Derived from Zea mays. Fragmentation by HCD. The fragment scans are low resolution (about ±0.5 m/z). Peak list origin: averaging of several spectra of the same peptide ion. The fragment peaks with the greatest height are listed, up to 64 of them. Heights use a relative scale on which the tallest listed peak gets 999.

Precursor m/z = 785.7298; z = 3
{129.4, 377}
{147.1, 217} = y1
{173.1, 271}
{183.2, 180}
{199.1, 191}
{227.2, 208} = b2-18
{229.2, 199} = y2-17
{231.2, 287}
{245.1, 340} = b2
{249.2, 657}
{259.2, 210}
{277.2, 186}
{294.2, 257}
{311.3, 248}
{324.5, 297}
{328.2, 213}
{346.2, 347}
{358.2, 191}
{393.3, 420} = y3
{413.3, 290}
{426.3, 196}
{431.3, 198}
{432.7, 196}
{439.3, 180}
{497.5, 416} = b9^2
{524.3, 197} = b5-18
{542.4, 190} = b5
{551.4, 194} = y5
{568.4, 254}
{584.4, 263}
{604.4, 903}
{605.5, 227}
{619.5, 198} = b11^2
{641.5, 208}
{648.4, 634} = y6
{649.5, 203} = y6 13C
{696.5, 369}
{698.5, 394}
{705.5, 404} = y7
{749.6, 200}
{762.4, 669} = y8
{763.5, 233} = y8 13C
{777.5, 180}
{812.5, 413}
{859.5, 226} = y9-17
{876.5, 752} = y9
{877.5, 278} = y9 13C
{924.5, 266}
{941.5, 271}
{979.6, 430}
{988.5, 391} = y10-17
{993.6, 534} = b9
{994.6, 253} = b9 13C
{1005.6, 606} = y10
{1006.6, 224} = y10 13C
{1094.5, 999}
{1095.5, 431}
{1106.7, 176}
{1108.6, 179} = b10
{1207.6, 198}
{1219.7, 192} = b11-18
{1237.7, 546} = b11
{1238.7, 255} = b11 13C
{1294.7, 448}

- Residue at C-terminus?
  It is lysine (K).

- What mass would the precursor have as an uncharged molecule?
  Using (m/z − 1.00728) × 3, the mass is 2354.168 Da.

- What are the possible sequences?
  EDPSLKPILDEIENGGPSAM[+15.9949]VK
ID confidence: almost certain
Next best: none in contention

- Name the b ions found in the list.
  b2, b5, b9, b10 and b11.

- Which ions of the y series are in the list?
  y1, y3, y5, y6, y7, y8, y9 and y10.

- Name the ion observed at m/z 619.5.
  The ion at m/z 619.5 is b11^2, corresponding to the first 11 residues (EDPSLKPILDE), charge 2+.